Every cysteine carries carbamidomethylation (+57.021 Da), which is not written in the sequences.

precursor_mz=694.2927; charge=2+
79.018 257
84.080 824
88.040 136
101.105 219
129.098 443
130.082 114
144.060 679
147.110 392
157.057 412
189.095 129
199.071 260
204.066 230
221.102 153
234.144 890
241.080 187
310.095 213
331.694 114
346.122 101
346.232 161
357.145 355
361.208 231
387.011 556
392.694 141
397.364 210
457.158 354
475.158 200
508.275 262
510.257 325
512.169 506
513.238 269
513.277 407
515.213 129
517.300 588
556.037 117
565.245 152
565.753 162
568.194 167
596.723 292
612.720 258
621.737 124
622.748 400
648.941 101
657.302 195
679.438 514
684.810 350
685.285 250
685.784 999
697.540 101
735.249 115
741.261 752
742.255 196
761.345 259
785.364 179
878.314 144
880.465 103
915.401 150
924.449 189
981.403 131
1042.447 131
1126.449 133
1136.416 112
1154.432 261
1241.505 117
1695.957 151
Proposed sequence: (+42.01)-TDSEEHHFESK 99%
Matched intensity: 37%
Protein match: Eukaryotic translation initiation factor 5A (L484_015229, W9S2P4)
Location: 2-12
Neutral mass: 1386.571 Da
Residues the ladder does not order: F8-E9
Matched peaks: {"84.080": "K-NH3 immonium", "147.110": "y1+", "234.144": "y2+", "241.080": "b2-H2O+", "346.122": "b3+", "392.694": "y6++", "457.158": "b4-H2O+", "475.158": "b4+", "510.257": "y4+", "565.245": "y9++", "622.748": "y10++", "685.285": "precursor-H2O++", "685.784": "precursor-NH3++", "741.261": "b6+", "878.314": "b7+", "1042.447": "y8+", "1136.416": "b9-H2O+", "1154.432": "b9+"}

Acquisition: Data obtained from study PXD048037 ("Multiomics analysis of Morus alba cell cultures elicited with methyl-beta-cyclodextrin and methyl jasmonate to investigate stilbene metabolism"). Taxon: Morus alba. Lyophilized cells washed, phenol protein extraction, methanol/ammonium acetate precipitation, trypsin digestion, C18 cleanup; Agilent 1290 UHPLC with AdvanceBio Peptide mapping column, 3-40% ACN gradient, 6550 iFunnel Q-TOF, Auto MS/MS top 20, label-free. Recorded for this sample: material: suspension culture cells; extract: total protein, phenol extraction, tryptic digest. Digest: trypsin. The fragmentation method was CID, and the measurements were made on 6550 iFunnel Q-TOF LC/MS.